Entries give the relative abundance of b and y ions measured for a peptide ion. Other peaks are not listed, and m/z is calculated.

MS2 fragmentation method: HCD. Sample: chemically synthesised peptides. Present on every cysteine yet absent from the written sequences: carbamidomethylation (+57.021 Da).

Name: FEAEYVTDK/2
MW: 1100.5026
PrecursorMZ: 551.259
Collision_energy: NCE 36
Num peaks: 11
147.113 200 y1
262.140 290 y2
277.118 689 b2
348.155 100 b3
363.187 999 y3
462.256 350 y4
477.198 20 b4
625.319 390 y5
754.362 180 y6
825.399 729 y7
954.441 170 y8

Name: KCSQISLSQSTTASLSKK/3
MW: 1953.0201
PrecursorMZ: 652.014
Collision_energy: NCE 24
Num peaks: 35
147.113 81 y1
275.208 54 y2
289.133 81 b2
352.673 162 b6^2
362.240 108 y3
367.724 81 y7^2
409.215 81 b7^2
418.248 189 y8^2
452.731 216 b8^2
461.764 270 y9^2
475.324 54 y4
504.223 81 b4
516.761 135 b9^2
525.793 189 y10^2
560.277 297 b10^2
562.356 216 y5
569.309 378 y11^2
610.801 27 b11^2
617.308 324 b5
625.851 81 y12^2
633.393 324 y6
661.324 27 b12^2
669.367 216 y13^2
704.340 351 b6
725.909 81 y14^2
734.441 486 y7
817.424 378 b7
833.455 324 y16^2
835.488 378 y8
904.456 297 b8
913.470 999 y17^2
922.520 594 y9
1032.514 108 b9
1050.579 135 y10
1137.611 135 y11

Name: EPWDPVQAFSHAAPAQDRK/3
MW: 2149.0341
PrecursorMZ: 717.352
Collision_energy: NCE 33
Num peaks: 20
147.113 240 y1
227.103 40 b2
303.214 140 y2
357.698 50 y6^2
497.265 60 y9^2
540.781 40 y10^2
614.315 110 y11^2
649.834 160 y12^2
713.863 330 y13^2
714.389 639 y6
763.397 190 y14^2
785.426 340 y7
811.924 999 y15^2
856.464 320 y8
869.437 340 y16^2
962.477 160 y17^2
993.522 190 y9
1080.554 140 y10
1227.623 110 y11
1298.660 50 y12

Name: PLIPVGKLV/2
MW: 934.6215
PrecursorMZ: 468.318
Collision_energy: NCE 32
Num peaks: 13
118.086 10 y1
211.144 999 b2
231.170 40 y2
306.708 70 y6^2
324.228 130 b3
359.265 40 y3
416.287 110 y4
421.281 10 b4
515.355 30 y5
577.371 20 b6
612.408 460 y6
705.466 10 b7
725.492 100 y7

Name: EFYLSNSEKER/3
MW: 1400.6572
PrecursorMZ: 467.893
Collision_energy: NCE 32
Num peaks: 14
175.119 130 y1
277.118 40 b2
304.162 80 y2
324.669 90 y5^2
381.691 180 y6^2
425.207 999 y7^2
432.257 130 y3
481.749 689 y8^2
561.299 110 y4
563.280 230 y9^2
648.331 350 y5
762.374 220 y6
849.406 639 y7
962.490 80 y8

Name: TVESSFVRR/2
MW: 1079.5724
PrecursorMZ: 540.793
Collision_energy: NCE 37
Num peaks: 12
175.119 999 y1
201.123 619 b2
330.166 70 b3
332.698 50 y5^2
376.214 380 y6^2
430.288 40 y3
440.735 170 y7^2
490.270 220 y8^2
664.389 90 y5
751.421 200 y6
880.464 310 y7
906.468 90 b8

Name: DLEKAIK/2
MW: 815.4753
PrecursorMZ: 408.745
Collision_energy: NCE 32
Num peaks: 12
147.113 631 y1
229.118 368 b2
260.197 210 y2
331.234 368 y3
351.231 315 y6^2
358.161 105 b3
459.329 368 y4
486.256 105 b4
557.293 368 b5
588.372 999 y5
670.377 79 b6
701.456 53 y6